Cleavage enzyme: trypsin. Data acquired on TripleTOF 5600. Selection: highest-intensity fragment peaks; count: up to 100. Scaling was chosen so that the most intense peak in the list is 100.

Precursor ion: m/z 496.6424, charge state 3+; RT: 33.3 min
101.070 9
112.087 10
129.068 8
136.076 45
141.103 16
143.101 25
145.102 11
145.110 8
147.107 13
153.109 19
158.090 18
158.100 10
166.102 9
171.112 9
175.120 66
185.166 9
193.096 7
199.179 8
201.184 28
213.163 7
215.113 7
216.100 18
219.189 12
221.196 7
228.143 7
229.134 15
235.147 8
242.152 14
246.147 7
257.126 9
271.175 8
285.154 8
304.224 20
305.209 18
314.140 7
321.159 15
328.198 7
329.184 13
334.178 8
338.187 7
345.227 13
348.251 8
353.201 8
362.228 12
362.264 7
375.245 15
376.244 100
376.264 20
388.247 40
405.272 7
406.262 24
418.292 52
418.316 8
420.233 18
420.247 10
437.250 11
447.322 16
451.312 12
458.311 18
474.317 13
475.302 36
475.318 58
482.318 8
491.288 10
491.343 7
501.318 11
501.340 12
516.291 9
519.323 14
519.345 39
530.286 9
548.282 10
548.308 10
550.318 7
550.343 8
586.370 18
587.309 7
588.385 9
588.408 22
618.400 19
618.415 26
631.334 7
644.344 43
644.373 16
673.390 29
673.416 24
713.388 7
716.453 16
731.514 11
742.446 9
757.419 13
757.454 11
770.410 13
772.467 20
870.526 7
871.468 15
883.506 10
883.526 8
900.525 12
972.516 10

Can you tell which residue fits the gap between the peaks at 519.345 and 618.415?
Measured gap 99.070 versus residue mass 99.068: a match to valine (V).

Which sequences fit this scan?
1. [+304.2054]-TLVLIGAQGVGR	0.99

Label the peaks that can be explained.
101.07 -> imm(Q), 112.09 -> imm(R-NH3), 158.09 -> y1-NH3, 175.12 -> y1, 215.11 -> y2-NH3, 406.26 -> b1, 501.34 -> b2-H2O, 516.29 -> y5, 519.35 -> b2, 618.42 -> b3, 644.34 -> y7, 870.53 -> y9

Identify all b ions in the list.
b1, b2 and b3.

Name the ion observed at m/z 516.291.
The identity of the m/z 516.291 peak is y5: the last 5 residues (QGVGR), charge 1+.